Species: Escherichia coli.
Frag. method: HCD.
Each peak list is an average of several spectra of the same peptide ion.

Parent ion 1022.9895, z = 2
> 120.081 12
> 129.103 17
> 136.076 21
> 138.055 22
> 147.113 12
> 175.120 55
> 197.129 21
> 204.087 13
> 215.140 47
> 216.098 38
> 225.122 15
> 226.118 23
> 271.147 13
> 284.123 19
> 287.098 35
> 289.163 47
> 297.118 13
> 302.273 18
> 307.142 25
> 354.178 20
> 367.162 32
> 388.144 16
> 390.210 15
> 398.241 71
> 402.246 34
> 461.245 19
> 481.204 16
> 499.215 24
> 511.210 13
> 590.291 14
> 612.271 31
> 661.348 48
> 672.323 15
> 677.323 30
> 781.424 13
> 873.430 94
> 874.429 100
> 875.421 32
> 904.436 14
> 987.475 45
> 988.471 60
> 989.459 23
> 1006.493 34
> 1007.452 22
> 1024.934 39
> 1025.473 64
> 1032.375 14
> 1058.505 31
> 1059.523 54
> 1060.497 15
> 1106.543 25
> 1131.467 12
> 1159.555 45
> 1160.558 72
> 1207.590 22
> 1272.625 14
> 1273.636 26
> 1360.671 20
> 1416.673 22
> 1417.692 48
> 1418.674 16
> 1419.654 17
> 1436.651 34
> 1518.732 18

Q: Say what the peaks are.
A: y1 (175.120), a2 (215.140), b2-H2O (225.122), y2-H2O (271.147), y2 (289.163), y3 (402.246), b5-NH3 (511.210), b6-NH3 (612.271), y5 (661.348), y7 (873.430), y7 M+1 (874.429), y7 M+2 (875.421), b10 (987.475), b11 (1058.505), y10 (1159.555), y11 (1272.625), y13 (1416.673)

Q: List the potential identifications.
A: EINGNTGSLTANPDC(+57.02)VINR
Estimated confidence: high

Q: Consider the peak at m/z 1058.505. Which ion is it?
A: The signal at m/z 1058.505 is annotated b11: the first 11 residues (EINGNTGSLTA), charge 1+.